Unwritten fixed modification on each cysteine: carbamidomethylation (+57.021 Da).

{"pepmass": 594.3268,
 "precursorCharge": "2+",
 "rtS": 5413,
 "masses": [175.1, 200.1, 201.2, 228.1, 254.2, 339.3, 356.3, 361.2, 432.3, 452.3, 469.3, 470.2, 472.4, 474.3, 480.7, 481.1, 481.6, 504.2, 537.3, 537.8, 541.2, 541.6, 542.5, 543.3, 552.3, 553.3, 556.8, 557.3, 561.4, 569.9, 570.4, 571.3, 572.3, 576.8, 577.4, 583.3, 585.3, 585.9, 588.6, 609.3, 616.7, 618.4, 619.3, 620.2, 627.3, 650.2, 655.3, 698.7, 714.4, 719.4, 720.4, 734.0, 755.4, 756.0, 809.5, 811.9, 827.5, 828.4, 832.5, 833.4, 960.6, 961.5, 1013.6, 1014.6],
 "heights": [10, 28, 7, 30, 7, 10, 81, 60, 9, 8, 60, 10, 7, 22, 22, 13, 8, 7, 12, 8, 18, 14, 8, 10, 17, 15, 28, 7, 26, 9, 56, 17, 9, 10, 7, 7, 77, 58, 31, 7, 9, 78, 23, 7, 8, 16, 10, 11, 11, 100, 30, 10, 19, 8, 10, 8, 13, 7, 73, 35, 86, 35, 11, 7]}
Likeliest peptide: NLQLTGSLWR (very high, 99%)
Chemical formula: C53H86N16O15 | Explained intensity: 74% | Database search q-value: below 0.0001 | Protein: ENTH domain-containing protein (AB1Y20_016550, A0AB34ID40) | Organism: Prymnesium parvum | Precursor neutral mass: 1186.639 Da | Order taken from the database: none
Fragment annotation: 175.1: y1, 361.2: y2, 474.3: y3, 561.4: y4, 618.4: y5, 719.4: y6, 832.5: y7, 960.6: y8, 480.7: y8++, 537.3: y9++, 228.1: b2, 356.3: b3, 469.3: b4, 570.4: b5, 627.3: b6, 714.4: b7, 827.5: b8, 1013.6: b9, 543.3: y4-H2O, 339.3: b3-NH3, 452.3: b4-NH3, 552.3: b5-H2O, 609.3: b6-H2O, 809.5: b8-H2O, 200.1: a2, 585.3: p-H2O++, 470.2: b4 M+1, 571.3: b5 M+1, 619.3: y5 M+1, 720.4: y6 M+1, 828.4: b8 M+1, 833.4: y7 M+1, 961.5: y8 M+1, 1014.6: b9 M+1

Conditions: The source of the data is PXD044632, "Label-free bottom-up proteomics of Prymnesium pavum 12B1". Species of origin: Prymnesium parvum. Recorded for this sample: strain: 12B1; material: lyophilized cell pellet; extract: tryptic peptides (urea/SDS lysate). Digestion enzyme: trypsin. For these measurements the instrument was Orbitrap Fusion and fragmentation was done by CID. Expect fragment mass errors of up to 0.5 m/z.